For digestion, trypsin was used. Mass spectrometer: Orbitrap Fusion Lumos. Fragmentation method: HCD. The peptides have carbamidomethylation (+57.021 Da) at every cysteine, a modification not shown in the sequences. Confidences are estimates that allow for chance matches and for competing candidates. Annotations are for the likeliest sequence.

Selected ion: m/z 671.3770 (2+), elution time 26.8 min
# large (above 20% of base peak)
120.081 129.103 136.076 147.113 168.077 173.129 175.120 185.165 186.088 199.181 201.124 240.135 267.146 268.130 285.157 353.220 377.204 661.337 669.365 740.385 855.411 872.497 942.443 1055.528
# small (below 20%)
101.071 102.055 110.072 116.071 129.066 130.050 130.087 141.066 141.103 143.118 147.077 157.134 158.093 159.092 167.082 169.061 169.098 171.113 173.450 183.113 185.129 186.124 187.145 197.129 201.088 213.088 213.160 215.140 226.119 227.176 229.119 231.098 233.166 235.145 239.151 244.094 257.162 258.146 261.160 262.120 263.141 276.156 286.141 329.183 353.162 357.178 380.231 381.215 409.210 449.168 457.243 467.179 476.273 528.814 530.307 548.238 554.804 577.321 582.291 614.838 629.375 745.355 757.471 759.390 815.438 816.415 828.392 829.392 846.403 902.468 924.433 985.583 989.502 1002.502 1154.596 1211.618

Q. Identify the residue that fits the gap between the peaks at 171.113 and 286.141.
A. The gap equals 115.028 and corresponds to aspartate (D), which has a residue mass of 115.027.

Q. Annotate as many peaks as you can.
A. {"y1+": 175.120, "y4+": 530.307, "y5+": 629.375, "y6+": 757.471, "y7+": 872.497, "y8+": 985.583, "y9++": 528.814, "y11++": 614.838, "b2+": 171.113, "b3+": 286.141, "b4+": 357.178, "y1-NH3+": 158.093, "y10-H2O++": 577.321, "b3-H2O+": 268.130, "a2+": 143.118, "a3+": 258.146, "a4+": 329.183, "imm Q": 101.071}

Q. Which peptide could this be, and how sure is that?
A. {"IGDALDKVNQIR": "near certain, 99%"}
Probable second peptide in the scan: QGVISDYTVTEK [z=2] - y1+ 147.113, b2+ 186.088, y2+ 276.156, b3+ 285.157, y3+ 377.204, y4+ 476.273, y6+ 740.385, y7+ 855.411, y8+ 942.443, y9+ 1055.528, y10+ 1154.596, y11+ 1211.618